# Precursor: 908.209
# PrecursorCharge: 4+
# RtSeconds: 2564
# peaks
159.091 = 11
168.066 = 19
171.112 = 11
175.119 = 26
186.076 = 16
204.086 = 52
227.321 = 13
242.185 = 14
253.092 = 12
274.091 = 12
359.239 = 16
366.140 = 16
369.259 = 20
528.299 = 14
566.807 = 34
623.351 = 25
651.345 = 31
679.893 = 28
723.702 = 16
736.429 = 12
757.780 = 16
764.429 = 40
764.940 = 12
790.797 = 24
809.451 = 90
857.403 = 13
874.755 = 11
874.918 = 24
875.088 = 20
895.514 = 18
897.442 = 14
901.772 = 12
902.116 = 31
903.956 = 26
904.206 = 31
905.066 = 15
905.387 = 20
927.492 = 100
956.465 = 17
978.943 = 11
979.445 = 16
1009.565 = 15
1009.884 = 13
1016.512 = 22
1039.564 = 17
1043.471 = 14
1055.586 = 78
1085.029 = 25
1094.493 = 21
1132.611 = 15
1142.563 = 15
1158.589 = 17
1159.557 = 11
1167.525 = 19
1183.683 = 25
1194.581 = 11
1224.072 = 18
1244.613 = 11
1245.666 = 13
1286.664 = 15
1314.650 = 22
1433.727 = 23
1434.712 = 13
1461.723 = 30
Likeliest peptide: LVRPEVDVMCTAFHDNEETFLKKYLYEIAR
Match probability: 99%
Modified residues: none
Molecular formula: C164H253N41O48S2
Calculated mass: 3628.8058 Da
Observed mass: 3628.807 Da
Assigned peaks:
y1 175.12
y3 359.24
y5 651.35
y6 764.43
y7 927.49
y8 1055.59
y8^2 528.30
y9 1183.68
y16^2 1016.51
y17^3 723.70
y18^2 1158.59
y20^2 1244.61
b3 369.26
b7 809.45
b9 1039.56
b10 1142.56
b12 1314.65
b13 1461.72
b15^2 857.40
b17^2 978.94
b18^2 1043.47
b20^2 1167.53
b21^2 1224.07
b23^3 901.77
a12 1286.66
a13 1433.73
parent-NH3^4 903.96
internal LK 242.19
internal HD 253.09
parent-NH3^4 iso1 904.21
b17^2 iso1 979.45

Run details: Recorded for this sample: material: plasma. The peptides come from proteins digested with trypsin. Precursor fragmentation: HCD.